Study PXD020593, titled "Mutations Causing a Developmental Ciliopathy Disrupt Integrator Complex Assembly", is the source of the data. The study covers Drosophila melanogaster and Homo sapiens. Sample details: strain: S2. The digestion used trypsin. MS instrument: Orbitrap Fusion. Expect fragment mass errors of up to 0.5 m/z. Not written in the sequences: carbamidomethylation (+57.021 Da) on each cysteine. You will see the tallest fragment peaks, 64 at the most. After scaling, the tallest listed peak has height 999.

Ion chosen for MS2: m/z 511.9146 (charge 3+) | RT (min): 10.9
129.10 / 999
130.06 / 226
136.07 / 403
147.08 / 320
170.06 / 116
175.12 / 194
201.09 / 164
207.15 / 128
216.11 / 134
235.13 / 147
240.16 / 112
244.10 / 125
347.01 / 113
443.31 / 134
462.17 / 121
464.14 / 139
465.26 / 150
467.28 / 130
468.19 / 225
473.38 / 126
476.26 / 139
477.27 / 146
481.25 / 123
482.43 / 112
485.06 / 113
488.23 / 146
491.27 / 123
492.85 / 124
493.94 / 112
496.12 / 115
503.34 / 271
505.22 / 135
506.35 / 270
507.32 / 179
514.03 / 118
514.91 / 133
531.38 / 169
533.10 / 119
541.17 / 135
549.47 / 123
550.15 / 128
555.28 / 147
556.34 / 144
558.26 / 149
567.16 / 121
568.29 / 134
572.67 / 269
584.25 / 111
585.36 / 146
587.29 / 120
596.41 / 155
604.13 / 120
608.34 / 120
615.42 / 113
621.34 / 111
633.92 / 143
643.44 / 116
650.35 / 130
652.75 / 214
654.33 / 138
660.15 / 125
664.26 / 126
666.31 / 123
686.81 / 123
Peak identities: 147.08 is y1 +K | 596.41 is y5 | 660.15 is y12++ | 216.11 is b3 +GGT | 608.34 is b7 | 129.10 is y1-H2O | 136.07 is imm. Y
Rank 1: GGTGYATTNDHLQAK
Assignment confidence: fairly confident, 90%
Elemental formula: C64H100N20O24
Monoisotopic mass: 1532.7219 Da
Precursor mass error: +0.0 ppm
Cleavages seen: 4 of 14
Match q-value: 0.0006
Source protein: Nitric oxide synthase-interacting protein homolog (CG6179, Q9VWV8)
Location: 285-299
Species: Drosophila melanogaster
Observed mass: 1532.722 Da
Residues whose order the peaks leave open: G1-T3, G4-T7, T8-D10, H11-A14